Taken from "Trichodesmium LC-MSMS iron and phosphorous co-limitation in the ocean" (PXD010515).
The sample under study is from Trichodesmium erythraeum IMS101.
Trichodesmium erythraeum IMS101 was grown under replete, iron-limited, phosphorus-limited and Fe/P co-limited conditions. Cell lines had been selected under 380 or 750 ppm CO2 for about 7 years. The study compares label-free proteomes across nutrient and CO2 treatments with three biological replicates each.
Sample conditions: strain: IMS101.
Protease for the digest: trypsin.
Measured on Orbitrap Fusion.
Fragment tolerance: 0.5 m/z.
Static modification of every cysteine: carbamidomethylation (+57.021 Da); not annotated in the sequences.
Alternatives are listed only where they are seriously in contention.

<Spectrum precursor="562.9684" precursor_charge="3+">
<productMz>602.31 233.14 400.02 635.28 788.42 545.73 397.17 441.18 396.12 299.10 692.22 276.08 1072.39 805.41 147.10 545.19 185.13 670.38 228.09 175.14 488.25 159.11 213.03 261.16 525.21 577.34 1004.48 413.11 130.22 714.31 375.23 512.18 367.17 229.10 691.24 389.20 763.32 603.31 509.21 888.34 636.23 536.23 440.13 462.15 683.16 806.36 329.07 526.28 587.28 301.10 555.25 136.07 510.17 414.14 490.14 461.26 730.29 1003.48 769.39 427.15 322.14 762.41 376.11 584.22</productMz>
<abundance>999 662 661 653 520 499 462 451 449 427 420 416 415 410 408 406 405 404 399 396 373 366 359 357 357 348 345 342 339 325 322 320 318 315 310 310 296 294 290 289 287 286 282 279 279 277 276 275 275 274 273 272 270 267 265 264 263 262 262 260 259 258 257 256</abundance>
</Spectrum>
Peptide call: AALNAIESESVNVLEK
ID confidence: 99%
Formula: C72H123N19O27
Calculated mass: 1685.8836 Da
Precursor error: -0.1 ppm
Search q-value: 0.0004
Protein's organism: Trichodesmium erythraeum
Annotated peaks: y_1 147.10; a_3 228.09; y_2 276.08; y_3 389.20; b_5 441.18; y_4 488.25; b_6-H2O 536.23; y_5-H2O 584.22; y_5 602.31; y_5 isotope 603.31; y_7 788.42; y_9 1004.48